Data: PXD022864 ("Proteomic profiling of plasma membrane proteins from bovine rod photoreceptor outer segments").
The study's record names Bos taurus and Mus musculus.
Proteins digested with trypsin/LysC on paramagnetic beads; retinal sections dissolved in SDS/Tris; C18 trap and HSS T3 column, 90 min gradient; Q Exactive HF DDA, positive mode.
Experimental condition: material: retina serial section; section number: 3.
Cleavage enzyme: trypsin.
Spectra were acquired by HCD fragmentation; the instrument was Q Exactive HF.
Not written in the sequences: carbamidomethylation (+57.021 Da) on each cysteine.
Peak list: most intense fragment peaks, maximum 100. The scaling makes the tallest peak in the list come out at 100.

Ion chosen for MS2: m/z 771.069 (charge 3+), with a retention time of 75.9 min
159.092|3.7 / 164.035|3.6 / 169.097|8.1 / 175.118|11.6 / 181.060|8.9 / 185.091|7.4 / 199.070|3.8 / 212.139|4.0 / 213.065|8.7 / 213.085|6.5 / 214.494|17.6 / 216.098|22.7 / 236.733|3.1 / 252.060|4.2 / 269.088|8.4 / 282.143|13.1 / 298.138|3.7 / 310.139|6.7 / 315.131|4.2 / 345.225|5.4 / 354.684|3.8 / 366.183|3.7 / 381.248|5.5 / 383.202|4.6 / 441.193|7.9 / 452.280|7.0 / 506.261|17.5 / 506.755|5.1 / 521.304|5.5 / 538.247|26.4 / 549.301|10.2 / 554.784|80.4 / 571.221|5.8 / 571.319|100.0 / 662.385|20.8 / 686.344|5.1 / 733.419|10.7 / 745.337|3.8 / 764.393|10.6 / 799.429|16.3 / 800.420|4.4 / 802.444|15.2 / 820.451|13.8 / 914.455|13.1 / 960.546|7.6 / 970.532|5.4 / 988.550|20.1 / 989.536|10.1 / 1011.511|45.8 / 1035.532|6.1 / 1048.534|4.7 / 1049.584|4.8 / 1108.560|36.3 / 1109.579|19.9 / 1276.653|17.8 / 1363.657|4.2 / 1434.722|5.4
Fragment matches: 175.12 [y1]; 345.23 [y3]; 571.32 [y5]; 686.34 [y6]; 799.43 [y7]; 914.46 [y8]; 1011.51 [y9]; 506.26 [y9++]; 1108.56 [y10]; 554.78 [y10++]; 1276.65 [y12]; 1434.72 [y14]; 216.10 [b2]; 764.39 [b8]; 199.07 [b2-NH3]; 169.10 [int PA]; 185.09 [int PS]; 213.09 [int PD]; 282.14 [int PPS]; 298.14 [int PEA]; 310.14 [int PPD]; 381.25 [int PGLI]; 538.25 [int PPDLD]; 549.30 [int PPSPGL]
Possible identities:
  SQPPSPGLIASPAPPDLDPEAVR, probability 0.99
PTMs: none
Calculated mass: 2310.1856 Da
Share of listed intensity explained: 65%
Bond coverage: 12 of 22
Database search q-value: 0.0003
Protein: Rootletin (Crocc, Q8CJ40)
Location: 1479-1501
Species: Mus musculus
Stretches of unproven order: S1-Q2, P3-L8, A10-S11, P12-A13, P19-E20, A21-V22